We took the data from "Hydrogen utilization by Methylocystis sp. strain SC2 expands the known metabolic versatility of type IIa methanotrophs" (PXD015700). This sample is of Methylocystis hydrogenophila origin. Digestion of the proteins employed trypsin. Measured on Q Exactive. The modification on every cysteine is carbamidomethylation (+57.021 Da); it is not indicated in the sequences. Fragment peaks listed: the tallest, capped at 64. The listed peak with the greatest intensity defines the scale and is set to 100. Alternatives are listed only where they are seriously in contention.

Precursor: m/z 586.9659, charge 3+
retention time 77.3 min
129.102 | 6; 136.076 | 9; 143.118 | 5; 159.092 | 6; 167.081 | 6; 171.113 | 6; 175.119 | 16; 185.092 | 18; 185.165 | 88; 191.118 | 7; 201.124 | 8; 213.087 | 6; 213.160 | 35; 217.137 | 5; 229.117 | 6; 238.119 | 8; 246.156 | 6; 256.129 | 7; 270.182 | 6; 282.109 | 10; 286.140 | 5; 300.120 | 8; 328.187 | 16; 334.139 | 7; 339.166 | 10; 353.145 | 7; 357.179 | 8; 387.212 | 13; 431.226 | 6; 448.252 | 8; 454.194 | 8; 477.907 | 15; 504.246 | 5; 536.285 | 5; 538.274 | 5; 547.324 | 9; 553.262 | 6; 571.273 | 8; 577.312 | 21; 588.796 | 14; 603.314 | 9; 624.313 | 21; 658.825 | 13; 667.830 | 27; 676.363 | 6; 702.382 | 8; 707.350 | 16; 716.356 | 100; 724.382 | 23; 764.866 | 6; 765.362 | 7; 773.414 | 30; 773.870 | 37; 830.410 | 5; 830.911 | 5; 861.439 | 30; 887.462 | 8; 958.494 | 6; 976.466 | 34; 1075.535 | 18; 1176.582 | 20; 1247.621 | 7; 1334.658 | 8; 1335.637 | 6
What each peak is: int(PS-H2O) = 167.081; y_1 = 175.119; int(PS) = 185.092; a_2 = 185.165; int(TV) = 201.124; int(DP) = 213.087; b_2 = 213.160; int(LD) = 229.117; int(PSA-H2O) = 238.119; y_2 = 246.156; int(PSA) = 256.129; int(DPS-H2O) = 282.109; int(DPS) = 300.120; b_3 = 328.187; int(PSAT) = 357.179; y_7²⁺ = 431.226; y_13³⁺ = 477.907; y_9²⁺ = 538.274; int(PSATVD) = 571.273; y_5 = 577.312; y_10²⁺ = 588.796; y_11²⁺ = 624.313; y_12-H2O²⁺ = 658.825; y_12²⁺ = 667.830; y_6-NH3 = 707.350; y_13²⁺ = 716.356; y_6 = 724.382; y_14-H2O²⁺ = 764.866; y_14-NH3²⁺ = 765.362; y_14²⁺ = 773.870; y_15²⁺ = 830.410; y_15²⁺+i = 830.911; y_7 = 861.439; y_8 = 976.466; y_9 = 1075.535; y_10 = 1176.582; y_11 = 1247.621; y_12 = 1334.658
First choice: VLDPSATVDHFSMIAR
Chance of being right: 99%
Elemental formula: C77H123N21O24S; Explained intensity: 77%; Cleavages seen: 13 of 15; Neutral mass: 1757.876 Da